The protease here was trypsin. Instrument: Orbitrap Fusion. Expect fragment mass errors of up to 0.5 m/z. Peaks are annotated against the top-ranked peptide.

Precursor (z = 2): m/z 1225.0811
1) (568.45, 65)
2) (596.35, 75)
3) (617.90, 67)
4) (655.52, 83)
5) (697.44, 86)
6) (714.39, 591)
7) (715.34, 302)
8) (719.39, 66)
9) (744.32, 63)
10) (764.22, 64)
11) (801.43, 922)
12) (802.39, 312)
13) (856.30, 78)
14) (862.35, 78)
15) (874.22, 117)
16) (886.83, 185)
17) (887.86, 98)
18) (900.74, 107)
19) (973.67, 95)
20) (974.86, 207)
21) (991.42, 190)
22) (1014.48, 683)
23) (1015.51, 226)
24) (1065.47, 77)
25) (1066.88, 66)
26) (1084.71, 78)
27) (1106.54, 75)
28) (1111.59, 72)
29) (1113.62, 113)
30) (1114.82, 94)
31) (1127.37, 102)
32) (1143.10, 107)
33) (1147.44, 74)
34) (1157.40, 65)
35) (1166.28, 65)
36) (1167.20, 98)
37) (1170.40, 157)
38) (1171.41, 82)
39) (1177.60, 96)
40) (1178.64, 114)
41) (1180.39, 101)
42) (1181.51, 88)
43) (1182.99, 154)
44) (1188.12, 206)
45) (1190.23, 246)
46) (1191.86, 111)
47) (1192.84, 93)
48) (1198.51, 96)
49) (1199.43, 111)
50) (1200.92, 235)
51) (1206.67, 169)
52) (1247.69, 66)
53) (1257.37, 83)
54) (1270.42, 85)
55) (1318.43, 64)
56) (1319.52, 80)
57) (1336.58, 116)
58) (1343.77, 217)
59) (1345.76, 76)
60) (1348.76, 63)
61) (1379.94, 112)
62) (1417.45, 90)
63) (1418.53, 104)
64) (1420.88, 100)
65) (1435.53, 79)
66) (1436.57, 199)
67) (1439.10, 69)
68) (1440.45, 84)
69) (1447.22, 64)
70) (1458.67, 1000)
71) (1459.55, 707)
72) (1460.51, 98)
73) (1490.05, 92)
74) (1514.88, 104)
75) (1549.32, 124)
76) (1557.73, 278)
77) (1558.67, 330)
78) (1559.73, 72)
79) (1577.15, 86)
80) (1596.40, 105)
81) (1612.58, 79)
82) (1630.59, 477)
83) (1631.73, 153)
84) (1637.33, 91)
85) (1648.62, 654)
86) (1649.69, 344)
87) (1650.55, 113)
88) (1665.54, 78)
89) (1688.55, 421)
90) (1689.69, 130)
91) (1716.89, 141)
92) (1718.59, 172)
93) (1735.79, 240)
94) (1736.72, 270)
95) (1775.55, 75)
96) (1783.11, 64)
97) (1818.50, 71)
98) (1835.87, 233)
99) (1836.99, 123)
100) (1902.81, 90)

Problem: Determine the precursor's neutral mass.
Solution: With 1.00728 as the proton mass, (m/z − 1.00728) × 2 = 2448.148 Da.

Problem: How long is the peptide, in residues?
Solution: Its length is 21 residues.

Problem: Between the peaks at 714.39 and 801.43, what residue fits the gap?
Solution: The distance between the peaks is 87.04, which fits the residue mass of serine (S), 87.03.

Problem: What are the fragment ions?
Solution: [(714.39, "y6"), (801.43, "y7"), (1014.48, "y9"), (1113.62, "y10"), (1343.77, "y12"), (1458.67, "y13"), (1557.73, "y14"), (1835.87, "y16"), (991.42, "b8"), (1106.54, "b9"), (1336.58, "b11"), (1435.53, "b12"), (1648.62, "b14"), (1735.79, "b15"), (697.44, "y6-NH3"), (596.35, "b5-H2O"), (744.32, "b6-NH3"), (1318.43, "b11-H2O"), (1319.52, "b11-NH3"), (1418.53, "b12-NH3"), (1630.59, "b14-H2O"), (1718.59, "b15-NH3"), (715.34, "y6+i"), (802.39, "y7+i"), (1015.51, "y9+i"), (1459.55, "y13+i"), (1558.67, "y14+i"), (1631.73, "b14-H2O+i"), (1649.69, "b14+i"), (1736.72, "b15+i"), (1836.99, "y16+i")]

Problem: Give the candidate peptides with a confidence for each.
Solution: EQINEFMVDDDVNVSPQTLQK
Posterior probability: 99%

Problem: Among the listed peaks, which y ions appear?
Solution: y6, y7, y9, y10, y12, y13, y14 and y16.

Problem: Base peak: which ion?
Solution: m/z 1458.67 is assigned as y13, that is, the last 13 residues (DDDVNVSPQTLQK), charge 1+.

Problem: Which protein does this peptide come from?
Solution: Tyrosinase copper-binding domain-containing protein (KP509_03G064800, A0A8T2V7L2), residues 627 to 647.